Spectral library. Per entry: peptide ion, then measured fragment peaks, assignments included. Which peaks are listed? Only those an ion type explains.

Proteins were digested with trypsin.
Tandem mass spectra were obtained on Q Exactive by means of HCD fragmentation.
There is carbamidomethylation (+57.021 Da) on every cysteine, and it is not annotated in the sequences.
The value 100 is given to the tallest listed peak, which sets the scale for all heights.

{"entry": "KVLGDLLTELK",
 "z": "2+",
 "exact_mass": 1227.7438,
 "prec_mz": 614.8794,
 "MZ": [86.097, 101.108, 102.055, 129.102, 130.086, 147.113, 200.175, 210.160, 211.144, 228.171, 260.197, 323.244, 341.255, 371.230, 389.239, 490.287, 513.304, 606.368, 716.455, 831.474, 888.501, 969.559, 1001.585, 1082.650, 1100.656],
 "relInt": [35, 6, 4, 100, 5, 15, 3, 4, 5, 12, 16, 4, 6, 3, 3, 7, 3, 9, 7, 3, 22, 8, 62, 6, 18],
 "label": ["immonium L/I", "a(1)", "immonium E", "y(1)-H2O", "y(1)-NH3", "y(1)", "a(2)", "b(2)-H2O", "b(2)-NH3", "b(2)", "y(2)", "b(3)-H2O", "b(3)", "y(3)-H2O", "y(3)", "y(4)", "b(5)", "prec-NH3^2", "y(6)", "y(7)", "y(8)", "b(9)", "y(9)", "b(10)", "y(10)"]}
Chance of being right: 0.99

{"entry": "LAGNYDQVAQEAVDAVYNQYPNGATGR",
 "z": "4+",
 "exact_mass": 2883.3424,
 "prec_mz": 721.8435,
 "MZ": [200.102, 243.109, 258.108, 278.113, 286.139, 329.145, 334.175, 336.674, 406.171, 461.246, 575.289, 655.315, 672.341, 745.307, 762.340, 835.404, 844.378, 861.408, 932.446, 963.461, 1060.495, 1077.506, 1189.545, 1240.567, 1260.583],
 "relInt": [6, 7, 7, 6, 12, 8, 8, 14, 10, 8, 8, 10, 100, 6, 10, 23, 8, 17, 9, 7, 8, 10, 6, 9, 6],
 "label": ["internal AQ", "internal NQ", "internal QE", "internal NY", "internal AVD", "internal AQE", "internal AVY", "y(7)^2", "internal YNQ", "y(5)", "y(6)", "y(7)-NH3", "y(7)", "b(7)-NH3", "b(7)", "y(8)", "b(8)-NH3", "b(8)", "b(9)", "y(9)", "b(10)", "y(10)", "b(11)", "y(11)", "b(12)"]}
Chance of being right: 0.99

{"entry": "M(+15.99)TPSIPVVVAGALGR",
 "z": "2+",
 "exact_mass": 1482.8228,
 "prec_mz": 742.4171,
 "MZ": [129.066, 175.119, 183.149, 185.092, 197.128, 211.143, 221.095, 249.090, 270.181, 280.165, 298.176, 415.163, 433.175, 469.793, 473.284, 518.262, 528.248, 544.320, 546.256, 618.377, 643.390, 733.417, 938.577, 1051.659, 1138.697, 1235.746],
 "relInt": [4, 4, 3, 8, 2, 3, 11, 21, 4, 11, 8, 6, 3, 5, 4, 2, 15, 5, 3, 8, 6, 5, 100, 3, 4, 29],
 "label": ["internal AG", "y(1)", "internal IP-CO", "b(2)-CH4SO", "internal PV", "internal IP", "a(2)", "b(2)", "internal VVA", "internal PSI-H2O", "internal PSI", "b(4)-H2O", "b(4)", "y(10)^2", "y(5)", "a(5)", "b(5)-H2O", "y(6)", "b(5)", "y(13)^2", "y(7)", "prec-H2O^2", "y(10)", "y(11)", "y(12)", "y(13)"]}
Chance of being right: 0.99

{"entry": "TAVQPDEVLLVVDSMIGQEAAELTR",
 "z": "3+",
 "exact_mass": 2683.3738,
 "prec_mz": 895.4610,
 "MZ": [228.134, 272.160, 276.166, 389.251, 400.218, 518.294, 589.329, 660.367, 667.367, 789.408, 840.409, 917.467, 953.494, 957.463, 974.488, 1048.567, 1066.575, 1087.573, 1165.643, 1218.614, 1305.643, 1420.670, 1448.755, 1519.740],
 "relInt": [11, 10, 13, 15, 13, 17, 15, 20, 6, 17, 11, 18, 17, 7, 100, 5, 22, 37, 21, 9, 9, 14, 6, 9],
 "label": ["internal VQ", "b(3)", "y(2)", "y(3)", "b(4)", "y(4)", "y(5)", "y(6)", "internal PDEVLL", "y(7)", "b(8)", "y(8)", "b(9)", "y(9)-NH3", "y(9)", "b(10)-H2O", "b(10)", "y(10)", "b(11)", "y(11)", "y(12)", "y(13)", "b(14)-H2O", "y(14)"]}
Chance of being right: 0.99